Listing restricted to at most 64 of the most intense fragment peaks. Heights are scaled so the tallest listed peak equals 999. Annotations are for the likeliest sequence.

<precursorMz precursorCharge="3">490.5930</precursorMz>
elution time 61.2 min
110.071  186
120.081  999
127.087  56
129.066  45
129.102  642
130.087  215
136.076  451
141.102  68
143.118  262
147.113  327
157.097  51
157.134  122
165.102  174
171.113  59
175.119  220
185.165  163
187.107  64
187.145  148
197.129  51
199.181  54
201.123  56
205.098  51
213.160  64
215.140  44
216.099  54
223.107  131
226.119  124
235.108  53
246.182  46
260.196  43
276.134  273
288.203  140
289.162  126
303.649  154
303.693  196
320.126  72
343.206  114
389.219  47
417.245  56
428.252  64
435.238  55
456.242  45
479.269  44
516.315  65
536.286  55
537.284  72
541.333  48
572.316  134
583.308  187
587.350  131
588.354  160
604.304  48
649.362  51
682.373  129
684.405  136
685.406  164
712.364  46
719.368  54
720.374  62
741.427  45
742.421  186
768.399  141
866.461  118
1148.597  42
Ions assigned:
mz,ion
120.081,F immonium
129.102,y1-H2O
130.087,y1-NH3
136.076,Y immonium
147.113,y1
246.182,y2
276.134,b2
389.219,b3
583.308,y5
604.304,b5
682.373,y6
866.461,y8
Interpretation: FQISQPSVSYSVK
Est. probability: 0.99
Modified residues: none; Chemical formula: C67H104N16O21; Monoisotopic mass: 1468.7562 Da; Mass error: +0.7 ppm; Protein: LysR family transcriptional regulator (IGS65_008350, A0AAX1K2G2); Organism: Streptococcus mutans
Probably mixed in: VKIVATLGPAVEIR (3+, m/z 489.31): y1 175.119, y2 288.203, y3 417.245, y4 516.315, y5 587.350, y6 684.405, y7 741.427

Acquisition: Sample source (organism): Streptococcus mutans serotype C. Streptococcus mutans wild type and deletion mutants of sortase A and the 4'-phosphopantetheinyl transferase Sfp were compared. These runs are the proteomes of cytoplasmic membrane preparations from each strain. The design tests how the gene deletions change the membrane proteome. Digestion was done with trypsin. Which instrument? Q Exactive HF.